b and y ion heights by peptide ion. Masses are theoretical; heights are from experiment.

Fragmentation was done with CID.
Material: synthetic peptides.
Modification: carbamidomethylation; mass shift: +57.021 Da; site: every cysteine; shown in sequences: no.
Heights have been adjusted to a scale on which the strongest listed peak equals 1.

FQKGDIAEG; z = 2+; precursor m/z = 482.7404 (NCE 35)
<peaks>
205.082[0.080] y2
276.134[0.200] b2
380.703[0.070] b7^2
389.203[0.030] y4
404.229[0.050] b3
409.206[0.010] y8^2
445.224[1.000] b8^2
461.251[0.100] b4
561.251[0.020] y6
576.278[0.040] b5
689.346[0.370] y7
760.399[0.380] b7
817.405[0.020] y8
</peaks>

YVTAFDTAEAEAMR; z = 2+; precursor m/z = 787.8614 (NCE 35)
<peaks>
263.139[0.100] b2
306.159[0.060] y2
364.187[0.120] b3
377.197[0.200] y3
389.182[0.040] y7^2
435.224[0.150] b4
497.219[0.020] y9^2
506.239[0.290] y4
570.753[0.170] y10^2
577.276[0.420] y5
582.292[0.200] b5
656.796[0.410] y12^2
697.319[0.230] b6
706.319[0.560] y6
777.356[0.200] y7
798.367[0.040] b7
869.404[0.200] b8
878.404[0.420] y8
993.431[1.000] y9
998.447[0.150] b9
1069.484[0.140] b10
1140.499[0.850] y10
1198.526[0.160] b11
1211.536[0.320] y11
1269.563[0.070] b12
1312.584[0.590] y12
1400.604[0.100] b13
</peaks>

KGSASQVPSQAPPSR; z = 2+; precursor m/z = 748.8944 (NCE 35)
<peaks>
344.193[0.020] b4
359.204[0.010] y3
431.225[0.020] b5
456.257[0.240] y4
527.294[0.070] y5
559.283[0.040] b6
612.820[0.010] y12^2
655.352[0.010] y6
658.352[0.300] b7
684.847[0.020] y14^2
742.384[0.030] y7
839.437[1.000] y8
842.437[0.010] b9
938.505[0.170] y9
970.495[0.040] b10
1041.532[0.170] b11
1066.564[0.060] y10
1138.585[0.010] b12
1153.596[0.070] y11
1224.633[0.020] y12
1311.665[0.020] y13
1368.687[0.050] y14
</peaks>